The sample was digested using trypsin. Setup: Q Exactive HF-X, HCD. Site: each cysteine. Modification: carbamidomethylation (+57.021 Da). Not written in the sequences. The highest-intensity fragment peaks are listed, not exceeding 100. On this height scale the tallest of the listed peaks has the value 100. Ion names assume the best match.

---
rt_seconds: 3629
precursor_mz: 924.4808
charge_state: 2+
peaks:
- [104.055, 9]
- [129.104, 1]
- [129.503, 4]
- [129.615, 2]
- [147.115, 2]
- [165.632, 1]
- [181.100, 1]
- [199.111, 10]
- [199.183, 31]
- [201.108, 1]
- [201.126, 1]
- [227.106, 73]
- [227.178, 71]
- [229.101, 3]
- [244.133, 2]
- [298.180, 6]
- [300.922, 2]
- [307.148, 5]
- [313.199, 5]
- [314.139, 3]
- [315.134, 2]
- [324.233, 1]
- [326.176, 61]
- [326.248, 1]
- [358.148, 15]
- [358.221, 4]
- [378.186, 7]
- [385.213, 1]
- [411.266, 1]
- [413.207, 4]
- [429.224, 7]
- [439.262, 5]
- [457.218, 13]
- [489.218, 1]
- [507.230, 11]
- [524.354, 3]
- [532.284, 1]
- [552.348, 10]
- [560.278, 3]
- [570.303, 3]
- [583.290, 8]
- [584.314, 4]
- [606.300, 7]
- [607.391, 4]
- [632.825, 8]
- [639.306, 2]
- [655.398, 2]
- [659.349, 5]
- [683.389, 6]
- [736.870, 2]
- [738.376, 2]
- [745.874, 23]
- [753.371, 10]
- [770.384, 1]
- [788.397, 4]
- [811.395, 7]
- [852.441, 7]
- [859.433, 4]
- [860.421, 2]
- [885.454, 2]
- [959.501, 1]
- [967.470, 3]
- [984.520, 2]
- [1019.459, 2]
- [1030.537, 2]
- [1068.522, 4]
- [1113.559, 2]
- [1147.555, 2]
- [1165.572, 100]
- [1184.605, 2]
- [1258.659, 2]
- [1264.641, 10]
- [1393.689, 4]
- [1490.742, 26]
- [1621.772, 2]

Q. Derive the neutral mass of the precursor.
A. 1846.947 Da, the result of (m/z minus 1.00728) times 2.

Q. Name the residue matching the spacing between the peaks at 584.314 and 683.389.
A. Difference 99.075, in line with valine (V) (residue mass 99.068).

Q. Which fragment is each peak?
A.
* 147.12 = y1
* 307.15 = y2
* 378.19 = y3
* 507.23 = y4
* 606.30 = y5
* 753.37 = y6
* 852.44 = y7
* 967.47 = y8
* 1068.52 = y9
* 1165.57 = y10
* 583.29 = y10^2+
* 1264.64 = y11
* 632.83 = y11^2+
* 1393.69 = y12
* 1490.74 = y13
* 745.87 = y13^2+
* 1621.77 = y14
* 811.40 = y14^2+
* 227.18 = b2
* 358.22 = b3
* 584.31 = b5
* 683.39 = b6
* 129.10 = y1-H2O
* 489.22 = y4-H2O
* 1147.56 = y10-H2O
* 736.87 = y13-H2O^2+
* 859.43 = y15-NH3^2+
* 199.18 = a2
* 655.40 = a6
* 181.10 = int PT-H2O
* 199.11 = int PT
* 201.11 = int MP-CO
* 227.11 = int PE
* 229.10 = int MP
* 298.18 = int VPT
* 314.14 = int PTD
* 326.18 = int PEV
* 358.15 = int MPE
* 413.21 = int VPTD
* 457.22 = int MPEV
* 560.28 = int PTDVF
* 639.31 = int PEVPTD
* 659.35 = int PTDVFV
* 104.06 = Imm-M

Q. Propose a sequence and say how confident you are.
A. LLMPEVPTDVFVEACK
Est. probability: 0.99
Probably co-isolated: AENLYDIANNLESNLR (2+, m/z 924.97): b3 315.13, y8 959.50, y9 1030.54, y11 1258.66